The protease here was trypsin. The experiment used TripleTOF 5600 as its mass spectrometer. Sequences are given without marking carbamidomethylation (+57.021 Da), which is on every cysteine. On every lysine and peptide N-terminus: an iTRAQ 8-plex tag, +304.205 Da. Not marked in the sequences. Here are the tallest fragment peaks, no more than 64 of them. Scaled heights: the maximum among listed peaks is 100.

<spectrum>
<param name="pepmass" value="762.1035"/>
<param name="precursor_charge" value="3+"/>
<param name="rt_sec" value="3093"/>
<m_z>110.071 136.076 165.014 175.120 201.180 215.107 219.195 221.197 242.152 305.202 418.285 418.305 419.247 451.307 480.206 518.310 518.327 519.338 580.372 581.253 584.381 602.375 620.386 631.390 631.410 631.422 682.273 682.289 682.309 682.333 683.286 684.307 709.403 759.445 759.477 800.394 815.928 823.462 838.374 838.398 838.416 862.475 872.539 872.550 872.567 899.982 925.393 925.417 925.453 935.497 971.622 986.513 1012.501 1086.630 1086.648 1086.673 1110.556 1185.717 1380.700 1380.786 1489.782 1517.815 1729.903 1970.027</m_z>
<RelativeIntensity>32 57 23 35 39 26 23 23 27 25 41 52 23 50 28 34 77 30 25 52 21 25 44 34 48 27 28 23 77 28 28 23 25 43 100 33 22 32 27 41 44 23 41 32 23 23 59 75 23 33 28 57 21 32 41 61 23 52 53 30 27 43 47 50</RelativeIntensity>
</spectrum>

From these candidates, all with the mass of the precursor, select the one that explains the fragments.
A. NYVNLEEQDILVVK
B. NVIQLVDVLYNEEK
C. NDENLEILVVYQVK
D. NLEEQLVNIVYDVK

Answer: B
Matching b and y ions: 0 for A, 11 for B, 0 for C and 0 for D.

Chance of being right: 99%
Ion assignments: imm. Y at 136.076 | b2 at 518.327 | y2 at 580.372 | b3 at 631.410 | y3 at 709.403 | b4 at 759.477 | y4 at 823.462 | b5 at 872.550 | b6 at 971.622 | y5 at 986.513 | b7 at 1086.648 | b8 at 1185.717